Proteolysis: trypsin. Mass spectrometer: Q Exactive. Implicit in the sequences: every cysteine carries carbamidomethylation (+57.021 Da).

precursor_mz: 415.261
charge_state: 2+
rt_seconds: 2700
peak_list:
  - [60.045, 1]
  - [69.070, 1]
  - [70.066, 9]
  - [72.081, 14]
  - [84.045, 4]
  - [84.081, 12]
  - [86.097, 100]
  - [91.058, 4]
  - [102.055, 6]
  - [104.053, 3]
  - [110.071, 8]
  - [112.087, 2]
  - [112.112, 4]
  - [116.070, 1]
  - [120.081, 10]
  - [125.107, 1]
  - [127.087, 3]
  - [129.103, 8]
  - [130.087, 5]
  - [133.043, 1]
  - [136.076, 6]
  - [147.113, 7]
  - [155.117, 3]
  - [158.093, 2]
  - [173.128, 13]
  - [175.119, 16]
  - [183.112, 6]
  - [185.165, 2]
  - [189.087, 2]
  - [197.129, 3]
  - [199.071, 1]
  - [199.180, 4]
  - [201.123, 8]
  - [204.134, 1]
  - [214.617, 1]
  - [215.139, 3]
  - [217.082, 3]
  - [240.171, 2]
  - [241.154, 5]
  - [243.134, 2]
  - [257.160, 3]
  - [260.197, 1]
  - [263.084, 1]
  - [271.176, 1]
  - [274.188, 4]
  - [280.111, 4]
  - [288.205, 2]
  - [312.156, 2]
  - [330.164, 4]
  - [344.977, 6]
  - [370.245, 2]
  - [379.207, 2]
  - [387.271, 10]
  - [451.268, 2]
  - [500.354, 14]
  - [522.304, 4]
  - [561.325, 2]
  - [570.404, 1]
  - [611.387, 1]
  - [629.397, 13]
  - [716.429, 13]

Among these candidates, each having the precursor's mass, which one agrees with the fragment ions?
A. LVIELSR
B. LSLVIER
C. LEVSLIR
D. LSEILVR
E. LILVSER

Candidate D, LSEILVR. Per candidate, the matched b and y ions number 2 for A, 4 for B, 4 for C, 8 for D and 2 for E.

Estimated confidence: 98%
Fragment assignments: immonium S = 60.045, immonium V = 72.081, immonium E-H2O = 84.045, immonium L/I = 86.097, immonium E = 102.055, immonium R-NH3 = 112.087, y1-NH3 = 158.093, a2 = 173.128, y1 = 175.119, b2-H2O = 183.112, int. SE-CO = 189.087, int. SE-H2O = 199.071, b2 = 201.123, int. EI-CO = 215.139, int. SE = 217.082, int. EI = 243.134, y2-NH3 = 257.160, y2 = 274.188, b3-H2O = 312.156, b3 = 330.164, y3-NH3 = 370.245, y3 = 387.271, y4 = 500.354, y5-H2O = 611.387, y5 = 629.397, y6 = 716.429